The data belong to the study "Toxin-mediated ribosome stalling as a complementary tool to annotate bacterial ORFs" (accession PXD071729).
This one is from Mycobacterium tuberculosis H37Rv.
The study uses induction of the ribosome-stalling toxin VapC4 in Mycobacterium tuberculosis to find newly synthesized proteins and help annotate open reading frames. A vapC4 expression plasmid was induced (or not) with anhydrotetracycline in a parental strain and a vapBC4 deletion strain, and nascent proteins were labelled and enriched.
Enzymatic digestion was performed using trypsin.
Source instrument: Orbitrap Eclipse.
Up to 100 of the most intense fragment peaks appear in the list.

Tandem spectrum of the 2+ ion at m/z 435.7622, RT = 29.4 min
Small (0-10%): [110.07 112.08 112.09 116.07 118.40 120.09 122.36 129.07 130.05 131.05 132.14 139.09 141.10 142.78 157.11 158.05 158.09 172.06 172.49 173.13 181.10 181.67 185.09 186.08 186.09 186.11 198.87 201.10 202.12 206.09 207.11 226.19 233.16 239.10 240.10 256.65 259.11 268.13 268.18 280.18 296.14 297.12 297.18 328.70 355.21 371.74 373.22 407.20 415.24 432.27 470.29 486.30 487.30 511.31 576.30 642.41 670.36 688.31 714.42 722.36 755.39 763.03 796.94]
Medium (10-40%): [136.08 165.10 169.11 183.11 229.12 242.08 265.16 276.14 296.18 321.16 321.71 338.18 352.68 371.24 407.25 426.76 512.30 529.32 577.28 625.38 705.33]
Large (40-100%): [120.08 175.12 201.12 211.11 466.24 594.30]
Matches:
- EVLPTRR [98%]
Modifications: none
Formula: C37H67N13O11
Calculated mass: 869.5083 Da
Precursor error: +1.8 ppm
Matched intensity: 35%
Bond coverage: 5 of 6
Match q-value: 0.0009
Precursor neutral mass: 869.510 Da
Ion assignments:
* 175.12 = y1 +R
* 432.27 = y3 +TR
* 529.32 = y4 +P
* 265.16 = y4 2+
* 642.41 = y5 +L
* 321.71 = y5 2+
* 371.24 = y6 2+ +V
* 229.12 = b2 +EV
* 157.11 = y1-H2O
* 158.09 = y1-NH3
* 511.31 = y4-H2O
* 512.30 = y4-NH3
* 256.65 = y4-NH3 2+
* 625.38 = y5-NH3
* 211.11 = b2-H2O
* 201.12 = a2
* 426.76 = precursor-H2O 2+
* 355.21 = internal PTR
* 112.09 = imm(R-NH3)
* 202.12 = a2 M+1